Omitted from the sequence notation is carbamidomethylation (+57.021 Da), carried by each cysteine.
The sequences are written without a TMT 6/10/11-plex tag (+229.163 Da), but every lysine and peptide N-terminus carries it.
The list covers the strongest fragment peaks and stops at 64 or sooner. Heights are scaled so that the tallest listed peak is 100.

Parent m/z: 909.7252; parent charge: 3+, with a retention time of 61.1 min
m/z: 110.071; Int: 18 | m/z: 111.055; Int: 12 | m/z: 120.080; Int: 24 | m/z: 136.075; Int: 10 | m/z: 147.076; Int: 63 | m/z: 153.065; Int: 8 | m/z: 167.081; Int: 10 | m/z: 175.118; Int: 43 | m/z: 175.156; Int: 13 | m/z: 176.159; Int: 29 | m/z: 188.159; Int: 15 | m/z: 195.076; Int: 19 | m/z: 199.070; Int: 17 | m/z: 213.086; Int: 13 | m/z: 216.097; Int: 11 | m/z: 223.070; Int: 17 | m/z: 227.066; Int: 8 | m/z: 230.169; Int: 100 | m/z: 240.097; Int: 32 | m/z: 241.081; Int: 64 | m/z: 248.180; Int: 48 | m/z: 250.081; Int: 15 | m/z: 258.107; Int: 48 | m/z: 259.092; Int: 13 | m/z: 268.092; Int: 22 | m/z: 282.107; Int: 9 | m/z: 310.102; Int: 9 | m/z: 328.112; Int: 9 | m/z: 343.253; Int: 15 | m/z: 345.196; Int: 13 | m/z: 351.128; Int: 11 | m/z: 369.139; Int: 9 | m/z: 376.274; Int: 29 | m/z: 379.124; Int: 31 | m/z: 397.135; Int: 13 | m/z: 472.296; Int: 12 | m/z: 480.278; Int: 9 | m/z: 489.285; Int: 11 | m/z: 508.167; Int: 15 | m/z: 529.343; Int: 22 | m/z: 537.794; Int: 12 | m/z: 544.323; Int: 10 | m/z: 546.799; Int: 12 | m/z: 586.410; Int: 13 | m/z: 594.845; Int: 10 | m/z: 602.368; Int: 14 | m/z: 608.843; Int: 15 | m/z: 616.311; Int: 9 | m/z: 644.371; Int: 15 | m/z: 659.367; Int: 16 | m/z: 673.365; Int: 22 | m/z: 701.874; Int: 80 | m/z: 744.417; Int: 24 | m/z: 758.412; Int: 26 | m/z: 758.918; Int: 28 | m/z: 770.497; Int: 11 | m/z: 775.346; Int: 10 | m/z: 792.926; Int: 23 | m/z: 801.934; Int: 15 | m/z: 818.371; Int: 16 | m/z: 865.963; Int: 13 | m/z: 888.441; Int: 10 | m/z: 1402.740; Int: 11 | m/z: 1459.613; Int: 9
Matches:
1. LEKEEEEGISQES[Phospho]S[Phospho]EEEQ [good, 85%]
2. LEKEEEEGIS[Phospho]QESS[Phospho]EEEQ [speculative, 5%]
3. LEKEEEEGIS[Phospho]QES[Phospho]SEEEQ [speculative, 5%]
Elemental formula: C100[13C]8H175N23[15N]2O52P2
Precursor error: +1.3 ppm
Intensity explained: 38%
Backbone bonds with an ion: 10 of 17
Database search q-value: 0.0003
Source protein: High mobility group protein HMG-I/HMG-Y (HMGA1, P17096)
Residues: 90-107
Protein's organism: Homo sapiens
Observed mass: 2726.154 Da
Peak identities (best match): [(230.17, "cleaved tag"), (701.87, "b8++"), (147.08, "y1"), (258.11, "y2-H2O"), (758.92, "b9++ isotope"), (758.41, "b9++"), (792.93, "b10-H2O++"), (673.37, "b7++"), (343.25, "b1"), (608.84, "b6++"), (801.93, "b10++"), (259.09, "y2-NH3"), (865.96, "b11++"), (472.30, "b2"), (1402.74, "b8"), (544.32, "b5++")]

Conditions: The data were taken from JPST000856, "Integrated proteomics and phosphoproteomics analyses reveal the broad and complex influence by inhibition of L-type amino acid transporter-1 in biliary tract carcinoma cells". The sample analysed here came from Homo sapiens. The proteins were cleaved with trypsin. The measurements were made on Q Exactive.